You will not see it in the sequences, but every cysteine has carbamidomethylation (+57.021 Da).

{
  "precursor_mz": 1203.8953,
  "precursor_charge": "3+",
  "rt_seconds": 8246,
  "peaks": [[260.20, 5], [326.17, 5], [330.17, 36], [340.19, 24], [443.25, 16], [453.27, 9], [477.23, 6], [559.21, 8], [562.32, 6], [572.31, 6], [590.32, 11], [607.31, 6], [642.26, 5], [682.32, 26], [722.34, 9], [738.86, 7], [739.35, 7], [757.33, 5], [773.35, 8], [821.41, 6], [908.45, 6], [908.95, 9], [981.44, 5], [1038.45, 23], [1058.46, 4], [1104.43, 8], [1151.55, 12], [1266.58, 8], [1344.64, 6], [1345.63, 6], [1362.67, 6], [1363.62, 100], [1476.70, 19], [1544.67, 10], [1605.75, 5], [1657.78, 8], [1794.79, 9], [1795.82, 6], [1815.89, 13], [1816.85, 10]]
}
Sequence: SELLFPSDMQTLSSEEPLELPDLGCVDMTDLK
How sure: very strong
Modified residues: only the fixed ones | Matched intensity: 84% | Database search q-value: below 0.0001 | Measured neutral mass: 3608.664 Da | Order not fixed by the main ion series: S1-L3, P6-L12, S13-E16, P17-L18, M28-D30, L31-K32
Identified fragments: 260.20 [y2]; 326.17 [int(LPD)]; 330.17 [b3]; 340.19 [int(EPL)]; 443.25 [b4]; 453.27 [int(PLEL)]; 559.21 [int(PSDMQ)]; 562.32 [a5]; 572.31 [b5-H2O]; 590.32 [b5]; 607.31 [y5]; 682.32 [y12²⁺]; 722.34 [y6]; 738.86 [y13²⁺]; 821.41 [y7]; 908.45 [y16²⁺]; 908.95 [y16²⁺ 13C]; 981.44 [y8]; 1038.45 [y9]; 1151.55 [y10]; 1266.58 [y11]; 1344.64 [b12-H2O]; 1345.63 [b12-NH3]; 1362.67 [b12]; 1363.62 [y12]; 1476.70 [y13]; 1605.75 [y14]; 1794.79 [b16]; 1815.89 [y16]

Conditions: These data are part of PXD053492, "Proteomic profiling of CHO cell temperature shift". Taxon: Cricetulus griseus. Recorded for this sample: strain: CHO-K1 (monoclonal antibody producing); material: cells; medium: SFM-II; treatment: 37 °C (no shift). The proteins underwent trypsin digestion. Instrument: Orbitrap Eclipse, HCD.